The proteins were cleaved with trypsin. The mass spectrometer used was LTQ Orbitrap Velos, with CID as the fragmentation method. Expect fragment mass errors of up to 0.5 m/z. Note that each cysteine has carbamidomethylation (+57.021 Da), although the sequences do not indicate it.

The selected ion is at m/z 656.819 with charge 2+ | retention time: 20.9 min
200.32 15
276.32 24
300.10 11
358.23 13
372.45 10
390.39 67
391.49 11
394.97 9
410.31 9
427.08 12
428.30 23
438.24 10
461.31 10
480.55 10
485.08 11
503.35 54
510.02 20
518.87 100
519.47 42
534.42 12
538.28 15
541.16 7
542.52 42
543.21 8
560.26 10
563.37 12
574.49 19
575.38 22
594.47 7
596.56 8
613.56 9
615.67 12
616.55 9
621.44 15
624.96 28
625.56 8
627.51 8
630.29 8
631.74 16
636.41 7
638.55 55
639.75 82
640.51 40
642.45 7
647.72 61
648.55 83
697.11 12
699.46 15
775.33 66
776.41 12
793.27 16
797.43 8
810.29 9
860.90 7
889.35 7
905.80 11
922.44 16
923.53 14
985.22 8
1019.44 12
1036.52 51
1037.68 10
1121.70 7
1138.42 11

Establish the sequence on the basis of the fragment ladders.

A precursor at m/z 656.819 with charge 2+ means a neutral mass of 1311.623 Da.

Starting from water plus a proton (19.018), the y series reads from the C-terminus:
y2 276.32: +257.30 = a gap (could be A + W, or C(+57.02) + P, or E + K/Q, or R + T, in either order)
y3 390.39: +114.07 = N
y4 503.35: +112.96 = L/I
y5 574.49: +71.14 = A
y7 775.33: +200.84 = a gap (could be N + S, in either order)
y8 922.44: +147.11 = a mass that would fit F, or M(+15.99)
y9 1036.52: +114.08 = N
Going from the last y ion to the whole peptide (MH+): 276.11 = a gap (could be E + F, or E + M(+15.99), or L/I + Y, in either order)

Here is the b series, read from the N-terminus and starting from a proton (1.007):
b? 538.28: +537.27 = a gap of unknown composition
b? 810.29: +272.01 = a gap of unknown composition
b? 1138.42: +328.13 = a gap of unknown composition
Beyond the last b ion, up to the whole peptide (MH+, less water): 156.20 = R

Given the precursor mass, the b ion at 1138.42 and the y ion at 276.32 break bonds that are 101.10 apart: T

Result: <gap 276.11>N<gap 147.11><gap 200.84>ALNTR, incomplete where a mass is shown. Read L as L or I.

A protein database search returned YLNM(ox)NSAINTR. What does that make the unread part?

YL accounts for the 276.11 gap (calc. 276.147).
M(ox) accounts for the 147.11 gap (calc. 147.035).
NS accounts for the 200.84 gap (calc. 201.075).
Calculated mass 1311.624 Da; observed 1311.623 Da.

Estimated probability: 0.99
Fragment ions:
- 276.32: y2
- 390.39: y3
- 503.35: y4
- 574.49: y5
- 775.33: y7
- 922.44: y8
- 1036.52: y9
- 518.87: y9++
- 575.38: y10++
- 538.28: b4
- 810.29: b7
- 1138.42: b10
- 793.27: b7-NH3
- 1121.70: b10-NH3
- 1019.44: b9-H2O or y9-NH3
- 647.72: precursor-H2O++
- 391.49: y3 isotope
- 776.41: y7 isotope
- 1037.68: y9 isotope